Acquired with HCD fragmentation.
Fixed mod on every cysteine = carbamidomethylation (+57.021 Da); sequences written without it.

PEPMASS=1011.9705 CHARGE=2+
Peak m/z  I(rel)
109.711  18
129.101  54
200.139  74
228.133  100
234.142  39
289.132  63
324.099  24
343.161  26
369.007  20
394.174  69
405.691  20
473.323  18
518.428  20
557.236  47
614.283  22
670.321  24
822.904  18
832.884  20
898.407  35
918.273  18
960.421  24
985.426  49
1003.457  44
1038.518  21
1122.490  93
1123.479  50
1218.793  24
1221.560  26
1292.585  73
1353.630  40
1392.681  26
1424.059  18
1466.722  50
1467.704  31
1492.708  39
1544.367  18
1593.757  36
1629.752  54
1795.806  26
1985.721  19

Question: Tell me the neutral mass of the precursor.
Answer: 2021.926 Da, obtained as 2 × (m/z − 1.00728).

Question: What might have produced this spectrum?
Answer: NLDSTTVAVHGEEIYCKS
ID confidence: 99%
Lower-ranked matches: nothing close

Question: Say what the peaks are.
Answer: b2 at 228.133 | y9 at 1122.490 | a2 at 200.139 | y11 at 1292.585 | y3 at 394.174 | internal CK at 289.132 | b15 at 1629.752 | b14 at 1466.722 | y8 at 985.426 | y4 at 557.236 | prec-NH3^2+ at 1003.457 | b13 at 1353.630 | y13 at 1492.708 | y2 at 234.142 | y14 at 1593.757 | y16^2+ at 898.407 | y16 at 1795.806 | y10 at 1221.560 | b3 at 343.161 | internal YC at 324.099 | y5 at 670.321 | b6-H2O at 614.283 | b10 at 1038.518

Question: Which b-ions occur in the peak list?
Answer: b2, b3, b10, b13, b14 and b15.

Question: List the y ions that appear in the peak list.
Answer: y2, y3, y4, y5, y8, y9, y10, y11, y13, y14 and y16.

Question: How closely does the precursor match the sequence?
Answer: Calc. m/z 1011.9755, error -4.9 ppm.